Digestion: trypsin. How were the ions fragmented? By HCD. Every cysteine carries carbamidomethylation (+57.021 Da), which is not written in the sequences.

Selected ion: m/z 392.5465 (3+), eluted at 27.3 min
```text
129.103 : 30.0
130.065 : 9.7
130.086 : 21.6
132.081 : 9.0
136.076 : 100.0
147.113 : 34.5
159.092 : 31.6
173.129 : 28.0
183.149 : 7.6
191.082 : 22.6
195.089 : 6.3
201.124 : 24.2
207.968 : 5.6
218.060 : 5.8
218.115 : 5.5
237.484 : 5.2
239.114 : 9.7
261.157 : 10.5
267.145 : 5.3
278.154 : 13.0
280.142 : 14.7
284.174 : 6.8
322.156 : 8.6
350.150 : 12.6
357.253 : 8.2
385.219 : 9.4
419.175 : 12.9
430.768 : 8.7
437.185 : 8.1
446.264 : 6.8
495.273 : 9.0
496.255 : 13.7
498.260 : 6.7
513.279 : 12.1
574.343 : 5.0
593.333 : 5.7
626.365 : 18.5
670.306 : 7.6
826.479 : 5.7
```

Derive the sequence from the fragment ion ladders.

The precursor at m/z 392.5465 with charge 3+ has a neutral mass of 1174.618 Da.

The y series is read from the C-terminus and starts from water plus a proton (19.018):
y1 147.113: +128.095 = K
y2 284.174: +137.061 = H
y3 385.219: +101.045 = T
y4 513.279: +128.060 = Q
y5 626.365: +113.086 = L/I
y7 826.479: +200.114 = a gap that may be L/I + S, or T + V (this step gives no order)
Between the last y ion and the whole peptide (MH+): 349.15 = a gap that may be W + Y (this step gives no order)

b ions in order from the N-terminus, measured from a proton (1.007):
b2 350.150: +349.143 = a gap that may be W + Y (this step gives no order)
b3 437.185: +87.035 = S

Across the two ladders, b 437.185 to the complement of y 626.365: 113.08 = L/I

These singly charged ions give only part of the sequence: (349.143 Da)SLLQTHK. Read L as L or I.

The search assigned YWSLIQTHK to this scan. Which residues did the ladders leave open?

349.143 Da is YW, whose residues add up to 349.143.
Whole peptide: calculated 1174.613 Da, measured 1174.618.

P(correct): 0.99
Assignments:
| m/z | ion |
|---|---|
| 147.113 | y1 |
| 284.174 | y2 |
| 385.219 | y3 |
| 513.279 | y4 |
| 626.365 | y5 |
| 826.479 | y7 |
| 350.150 | b2 |
| 437.185 | b3 |
| 129.103 | y1-H2O |
| 130.086 | y1-NH3 |
| 267.145 | y2-NH3 |
| 495.273 | y4-H2O |
| 496.255 | y4-NH3 |
| 419.175 | b3-H2O |
| 322.156 | a2 |
| 173.129 | int. SL-CO |
| 201.124 | int. SL |
| 239.114 | int. TH |
| 136.076 | imm(Y) |
| 159.092 | imm(W) |